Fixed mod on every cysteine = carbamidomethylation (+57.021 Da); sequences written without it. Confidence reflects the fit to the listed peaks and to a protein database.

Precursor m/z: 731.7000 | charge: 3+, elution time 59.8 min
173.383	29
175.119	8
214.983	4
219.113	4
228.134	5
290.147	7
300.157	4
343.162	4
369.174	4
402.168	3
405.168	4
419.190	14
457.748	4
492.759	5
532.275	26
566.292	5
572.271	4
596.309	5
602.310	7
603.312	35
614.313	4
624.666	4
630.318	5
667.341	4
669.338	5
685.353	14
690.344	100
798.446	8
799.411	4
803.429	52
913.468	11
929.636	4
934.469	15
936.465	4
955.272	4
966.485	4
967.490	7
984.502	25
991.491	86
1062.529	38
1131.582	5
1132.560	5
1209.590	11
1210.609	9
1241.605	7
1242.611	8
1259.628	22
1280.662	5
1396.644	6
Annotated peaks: {"y_1": 175.12, "y_2": 290.15, "y_3": 419.19, "y_4": 532.28, "y_5": 603.31, "y_6": 690.34, "y_7": 803.43, "y_8": 934.47, "y_9": 991.49, "y_10": 1062.53, "y_11": 1209.59, "b_2": 228.13, "b_3": 343.16, "b_6": 614.31, "b_7": 685.35, "b_8": 798.45, "b_9": 913.47, "b_10": 984.50, "b_11": 1131.58, "b_13": 1259.63, "b_6-H2O": 596.31, "b_7-H2O": 667.34, "b_10-H2O": 966.49, "b_13-NH3": 1242.61, "int AF": 219.11, "int AID": 300.16}
Suggested sequence: LNDASLAIDAFAGMLSAIEDR
Reliability: 99%
PTMs: none
Formula: C94H153N25O33S
Theoretical neutral mass: 2192.0783 Da
Mass error: -0.1 ppm
Backbone bonds with an ion: 17 of 20
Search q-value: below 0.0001
Organism: Ferrimicrobium acidiphilum
Precursor neutral mass: 2192.078 Da
Residues whose order the peaks leave open: L1-N2, A4-L6

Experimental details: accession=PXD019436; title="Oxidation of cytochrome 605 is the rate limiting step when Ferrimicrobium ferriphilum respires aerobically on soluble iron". The sample originates from Ferrimicrobium acidiphilum DSM 19497. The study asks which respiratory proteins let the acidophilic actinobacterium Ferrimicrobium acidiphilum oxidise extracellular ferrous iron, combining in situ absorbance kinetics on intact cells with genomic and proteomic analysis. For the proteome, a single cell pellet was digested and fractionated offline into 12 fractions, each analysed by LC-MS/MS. Cells lysed in 1% SDS with sonication, reduced with TCEP, alkylated with iodoacetamide, chloroform-methanol precipitated, trypsin digested, SepPak cleaned, basic reverse phase fractionated into 12 fractions; nano C18 LC on Orbitrap Fusion, DDA HCD. The sample: strain: DSM 19497; material: cells. The sample was digested using trypsin. Setup: Orbitrap Fusion, HCD.